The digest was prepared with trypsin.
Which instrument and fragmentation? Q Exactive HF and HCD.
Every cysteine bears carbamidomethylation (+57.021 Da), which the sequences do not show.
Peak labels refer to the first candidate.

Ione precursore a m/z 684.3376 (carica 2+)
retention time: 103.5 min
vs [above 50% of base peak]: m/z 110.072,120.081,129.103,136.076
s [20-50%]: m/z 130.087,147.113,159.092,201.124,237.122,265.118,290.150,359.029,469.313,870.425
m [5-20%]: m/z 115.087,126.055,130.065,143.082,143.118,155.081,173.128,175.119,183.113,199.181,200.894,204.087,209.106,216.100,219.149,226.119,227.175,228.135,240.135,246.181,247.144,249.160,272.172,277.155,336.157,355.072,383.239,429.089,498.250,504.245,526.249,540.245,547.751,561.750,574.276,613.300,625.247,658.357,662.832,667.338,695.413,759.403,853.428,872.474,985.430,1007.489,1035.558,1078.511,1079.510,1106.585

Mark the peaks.
| m/z | ion |
|---|---|
| 110.072 | H immonium |
| 115.087 | a1 |
| 120.081 | F immonium |
| 129.103 | y1-H2O |
| 130.087 | y1-NH3 |
| 143.082 | b1 |
| 147.113 | y1 |
| 159.092 | W immonium |
| 246.181 | y2 |
| 290.150 | b2 |
| 383.239 | y3 |
| 498.250 | b4 |
| 504.245 | y7^2+ |
| 561.750 | b8^2+ |
| 613.300 | y9^2+ |
| 625.247 | int HWWD |
| 870.425 | y6 |
| 985.430 | b7 |
| 1007.489 | y7 |
| 1078.511 | y8 |
| 1079.510 | y8 isotope |

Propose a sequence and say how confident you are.
[Carbamyl]-VFAHWWDHVK
P(correct): 0.85

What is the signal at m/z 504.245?
Identity of m/z 504.245: y7^2+ - the last 7 residues (HWWDHVK), charge 2+.